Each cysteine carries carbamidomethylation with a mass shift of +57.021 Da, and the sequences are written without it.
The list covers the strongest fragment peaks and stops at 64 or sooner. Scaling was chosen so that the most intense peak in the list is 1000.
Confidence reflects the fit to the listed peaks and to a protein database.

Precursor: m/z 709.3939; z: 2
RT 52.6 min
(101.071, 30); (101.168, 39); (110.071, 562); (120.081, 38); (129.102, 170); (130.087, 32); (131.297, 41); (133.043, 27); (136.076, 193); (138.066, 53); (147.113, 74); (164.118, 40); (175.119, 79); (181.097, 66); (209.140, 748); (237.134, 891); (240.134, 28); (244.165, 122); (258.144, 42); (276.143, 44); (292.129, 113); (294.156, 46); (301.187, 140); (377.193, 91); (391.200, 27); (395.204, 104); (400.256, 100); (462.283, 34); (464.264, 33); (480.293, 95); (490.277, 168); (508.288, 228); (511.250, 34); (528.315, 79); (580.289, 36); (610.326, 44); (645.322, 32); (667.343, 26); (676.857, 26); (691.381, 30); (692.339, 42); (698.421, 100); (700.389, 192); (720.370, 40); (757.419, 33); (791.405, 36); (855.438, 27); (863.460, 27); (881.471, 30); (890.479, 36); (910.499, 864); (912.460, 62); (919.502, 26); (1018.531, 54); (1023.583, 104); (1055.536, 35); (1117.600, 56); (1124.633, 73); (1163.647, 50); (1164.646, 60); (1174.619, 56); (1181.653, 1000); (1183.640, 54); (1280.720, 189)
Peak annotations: y1+ +K = 147.113; y2+ +P = 244.165; y3+ +G = 301.187; y4+ +V = 400.256; y5+ +Q = 528.315; y7+ +AV = 698.421; y9+ +PD = 910.499; y10+ +I = 1023.583; y11+ +T = 1124.633; y12+ +G = 1181.653; y13+ +V = 1280.720; b2+ +HV = 237.134; b3+ +G = 294.156; b4+ +T = 395.204; b5+ +I = 508.288; b7+ +PD = 720.370; b8+ +A = 791.405; b9+ +V = 890.479; b10+ +Q = 1018.531; b11+ +V = 1117.600; b12+ +G = 1174.619; y1-H2O+ = 129.102; y1-NH3+ = 130.087; y12-H2O+ = 1163.647; b3-H2O+ = 276.143; b4-H2O+ = 377.193; b5-H2O+ = 490.277; a2+ = 209.140; a5+ = 480.293; p-H2O++ = 700.389; internal VGT-H2O = 240.134; internal VGT = 258.144; internal PDAVQ = 511.250; imm. Q = 101.071; imm. H = 110.071; y12-H2O+ isotope = 1164.646
Rank 1: HVGTIPDAVQVGPK
Estimated probability: 99%
Runners-up: none
Modified residues: none; Calculated monoisotopic mass: 1416.7725 Da; Error: +0.5 ppm; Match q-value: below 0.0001; Stretches of unproven order: P6-D7

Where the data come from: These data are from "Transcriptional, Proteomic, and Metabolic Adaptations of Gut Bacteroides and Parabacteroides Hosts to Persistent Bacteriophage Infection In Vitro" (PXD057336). Protease: trypsin. MS/MS on Orbitrap Exploris 480, fragmentation by HCD.